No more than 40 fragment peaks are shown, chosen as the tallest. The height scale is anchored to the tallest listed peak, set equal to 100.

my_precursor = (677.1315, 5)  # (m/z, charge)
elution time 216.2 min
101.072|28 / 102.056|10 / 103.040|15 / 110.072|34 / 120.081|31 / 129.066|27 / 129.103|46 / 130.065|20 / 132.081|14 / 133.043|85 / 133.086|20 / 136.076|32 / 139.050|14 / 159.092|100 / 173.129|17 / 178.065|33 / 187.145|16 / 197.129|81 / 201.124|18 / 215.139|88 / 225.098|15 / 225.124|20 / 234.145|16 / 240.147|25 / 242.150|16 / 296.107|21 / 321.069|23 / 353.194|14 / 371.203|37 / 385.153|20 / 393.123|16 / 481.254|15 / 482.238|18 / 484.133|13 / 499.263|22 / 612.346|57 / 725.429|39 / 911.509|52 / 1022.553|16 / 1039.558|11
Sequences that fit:
#1 EIC(cam)C(cam)YSISC(cam)KEKDNIDITLQWLIQHSK 90%
Calculated monoisotopic mass: 3380.6203 Da
Precursor error: +0.2 ppm
Explained intensity: 71%
Cleavages seen: 7 of 26
Residues whose order the peaks leave open: E1-L19, S26-K27
Ion assignments: [(159.09, "imm. W"), (215.14, "a2+"), (133.04, "imm. C(cam)"), (612.35, "y5+"), (911.51, "y7+"), (129.10, "y1-H2O+"), (725.43, "y6+"), (371.20, "y3+"), (110.07, "imm. H"), (136.08, "imm. Y"), (101.07, "imm. Q"), (321.07, "C(cam)C(cam) internal"), (499.26, "y4+"), (225.12, "b2-H2O+"), (385.15, "b3-H2O+"), (201.12, "SI internal"), (482.24, "y4-NH3+"), (173.13, "SI-CO internal"), (234.15, "y2+"), (242.15, "LQ internal"), (481.25, "y4-H2O+"), (225.10, "HS internal"), (353.19, "y3-H2O+"), (484.13, "C(cam)C(cam)Y internal"), (1039.56, "y8+"), (102.06, "a1+")]

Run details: The origin of the sample is Homo sapiens. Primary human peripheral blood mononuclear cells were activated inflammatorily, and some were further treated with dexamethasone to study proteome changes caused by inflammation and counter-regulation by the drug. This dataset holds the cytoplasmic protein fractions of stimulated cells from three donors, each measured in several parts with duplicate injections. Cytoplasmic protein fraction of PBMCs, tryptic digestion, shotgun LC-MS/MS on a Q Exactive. Experimental condition: material: peripheral blood mononuclear cells; treatment: inflammatory stimulation; extract: cytoplasmic protein fraction; method: Q Exactive, shotgun LC-MS/MS. Proteolytic enzyme: trypsin. The data were collected using HCD fragmentation.